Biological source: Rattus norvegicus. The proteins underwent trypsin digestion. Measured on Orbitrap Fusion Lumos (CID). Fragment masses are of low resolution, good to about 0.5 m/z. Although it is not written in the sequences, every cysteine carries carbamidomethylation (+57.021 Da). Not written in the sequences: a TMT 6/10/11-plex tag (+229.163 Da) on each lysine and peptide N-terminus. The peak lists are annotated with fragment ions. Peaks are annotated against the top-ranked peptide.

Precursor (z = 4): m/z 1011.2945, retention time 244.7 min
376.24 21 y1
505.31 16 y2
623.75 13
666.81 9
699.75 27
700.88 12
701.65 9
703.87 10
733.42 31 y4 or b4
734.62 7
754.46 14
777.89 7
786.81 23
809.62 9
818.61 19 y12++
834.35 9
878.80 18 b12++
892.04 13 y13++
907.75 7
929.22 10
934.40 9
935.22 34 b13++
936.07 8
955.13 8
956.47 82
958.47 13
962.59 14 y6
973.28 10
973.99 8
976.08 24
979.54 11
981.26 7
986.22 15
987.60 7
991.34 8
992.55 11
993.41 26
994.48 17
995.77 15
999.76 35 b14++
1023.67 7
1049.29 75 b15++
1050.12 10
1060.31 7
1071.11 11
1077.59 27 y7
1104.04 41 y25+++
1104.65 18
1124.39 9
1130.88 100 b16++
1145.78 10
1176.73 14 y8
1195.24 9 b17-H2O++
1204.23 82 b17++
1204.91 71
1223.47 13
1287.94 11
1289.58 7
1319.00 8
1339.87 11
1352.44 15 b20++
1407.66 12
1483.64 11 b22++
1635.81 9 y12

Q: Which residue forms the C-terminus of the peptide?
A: Lysine, i.e. K.

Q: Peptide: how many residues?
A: Number of residues: 29.

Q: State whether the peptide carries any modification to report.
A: Modifications to report: none.

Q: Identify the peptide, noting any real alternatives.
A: TDTWPKDVGILALEVYFPAQYVDQTDLEK
Posterior probability: 99%

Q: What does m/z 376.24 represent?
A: The ion y1 accounts for m/z 376.24: the last residue (K), charge 1+.

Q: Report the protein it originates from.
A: Hydroxymethylglutaryl-CoA synthase, mitochondrial (Hmgcs2, P22791), residues 47 to 75.

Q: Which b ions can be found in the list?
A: b12, b13, b14, b15, b16, b17, b20 and b22.

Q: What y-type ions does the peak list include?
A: y1, y2, y6, y7, y8, y12, y13 and y25.